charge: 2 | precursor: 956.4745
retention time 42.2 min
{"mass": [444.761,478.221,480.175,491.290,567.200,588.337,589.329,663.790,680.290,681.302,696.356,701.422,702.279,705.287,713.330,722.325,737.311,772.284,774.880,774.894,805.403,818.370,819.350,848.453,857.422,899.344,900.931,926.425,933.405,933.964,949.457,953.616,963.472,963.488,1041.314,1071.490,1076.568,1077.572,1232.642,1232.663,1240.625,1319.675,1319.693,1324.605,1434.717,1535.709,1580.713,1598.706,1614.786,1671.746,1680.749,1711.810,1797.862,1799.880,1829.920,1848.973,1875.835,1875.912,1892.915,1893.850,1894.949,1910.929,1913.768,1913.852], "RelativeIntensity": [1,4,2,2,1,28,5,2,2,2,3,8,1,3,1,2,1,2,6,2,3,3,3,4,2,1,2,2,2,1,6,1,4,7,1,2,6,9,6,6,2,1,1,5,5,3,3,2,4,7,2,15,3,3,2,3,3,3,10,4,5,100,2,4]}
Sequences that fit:
  ISYNN[Deamidated]SGVLDM[Oxidation]IPGSTVK: 0.95
Mods: deamidation on N5 and oxidation on M11; Chemical formula: C82H134N20O30S; Monoisotopic mass: 1910.9295 Da; Bonds covered: 12 of 17; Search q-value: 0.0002; From protein: LVIVD repeat-containing protein (D1632_05215, A0A3M7LEA9); Species: Chryseobacterium nematophagum; Order taken from the database: I1-S2, G14-K18
Annotation:
588.337,y6
1711.810,y16
701.422,y7
963.488,y9
1232.663,y12
1076.568,y10
774.880,y15++
949.457,b9
1324.605,b12
1434.717,y14
478.221,b4
848.453,y8
819.350,b8-NH3
818.370,b8-H2O
680.290,b6
491.290,y5
480.175,SYNN[Deamidated] internal
737.311,b7
1319.693,y13

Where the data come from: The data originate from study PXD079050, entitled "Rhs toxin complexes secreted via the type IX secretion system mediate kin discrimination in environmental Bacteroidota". Organism: Chryseobacterium nematophagum. The proteins were cleaved with trypsin. Acquired on timsTOF HT.